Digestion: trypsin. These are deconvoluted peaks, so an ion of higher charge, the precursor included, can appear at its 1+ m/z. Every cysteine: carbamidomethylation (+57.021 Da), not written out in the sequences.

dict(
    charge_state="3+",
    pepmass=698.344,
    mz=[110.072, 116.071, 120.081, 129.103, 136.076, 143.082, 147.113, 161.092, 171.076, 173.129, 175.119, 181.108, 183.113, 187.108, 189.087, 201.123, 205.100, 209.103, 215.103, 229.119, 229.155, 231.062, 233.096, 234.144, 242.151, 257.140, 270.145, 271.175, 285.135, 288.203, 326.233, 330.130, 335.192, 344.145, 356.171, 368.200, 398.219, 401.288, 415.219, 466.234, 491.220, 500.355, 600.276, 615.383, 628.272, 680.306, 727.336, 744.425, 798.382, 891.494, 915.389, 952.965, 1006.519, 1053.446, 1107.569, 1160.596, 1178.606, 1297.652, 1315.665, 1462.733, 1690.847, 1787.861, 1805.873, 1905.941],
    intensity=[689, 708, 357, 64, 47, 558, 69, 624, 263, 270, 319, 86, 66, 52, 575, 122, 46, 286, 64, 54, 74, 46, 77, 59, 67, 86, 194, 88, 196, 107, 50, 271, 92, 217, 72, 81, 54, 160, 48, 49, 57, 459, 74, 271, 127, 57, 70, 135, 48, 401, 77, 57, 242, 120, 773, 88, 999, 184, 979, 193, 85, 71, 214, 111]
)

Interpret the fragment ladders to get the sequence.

The uncharged mass of the precursor at m/z 698.344 (3+) is 2092.010 Da.

Take water plus a proton (19.018) as the start and read the y series from the C-terminus:
y1 175.119: +156.101 = R
y2 288.203: +113.084 = L/I
y3 401.288: +113.085 = L/I
y4 500.355: +99.067 = V
y5 615.383: +115.028 = D
y6 744.425: +129.042 = E
y7 891.494: +147.069 = F
y8 1006.519: +115.025 = D
y9 1107.569: +101.050 = T
y10 1178.606: +71.037 = A
y11 1315.665: +137.059 = H
y12 1462.733: +147.068 = F
y14 1690.847: +228.114 = a gap that fits D + L/I, or E + V (order open)
y15 1805.873: +115.026 = D
Spacing between the final y ion and MH+: 287.14 = a gap that fits M + R, or T + W (order open)

Result: (287.14 Da)D(228.114 Da)FHATDFEDVLLR, incomplete where a mass is shown. L is written for L/I.

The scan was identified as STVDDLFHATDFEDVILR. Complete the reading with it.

- STV: calculated 287.148, observed 287.14
- DL: calculated 228.111, observed 228.114
Whole peptide: calculated 2092.011 Da, measured 2092.010.

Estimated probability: 99%
Annotation: 110.072 immonium H, 120.081 immonium F, 161.092 a2, 171.076 b2-H2O, 173.129 int TV-CO, 175.119 y1, 181.108 int HA-CO, 183.113 int TV-H2O, 187.108 int VD-CO, 189.087 b2, 201.123 int TV, 209.103 int HA, 215.103 int VD, 229.119 int DL, 231.062 int DD, 257.140 int FH-CO, 270.145 b3-H2O, 271.175 y2-NH3, 285.135 int FH, 288.203 y2, 330.130 int VDD, 344.145 int DDL, 356.171 int FHA, 398.219 int LFH, 401.288 y3, 500.355 y4, 615.383 y5, 744.425 y6, 891.494 y7, 952.965 y16(2+), 1006.519 y8, 1107.569 y9, 1160.596 y10-H2O, 1178.606 y10, 1297.652 y11-H2O, 1315.665 y11, 1462.733 y12, 1690.847 y14, 1787.861 y15-H2O, 1805.873 y15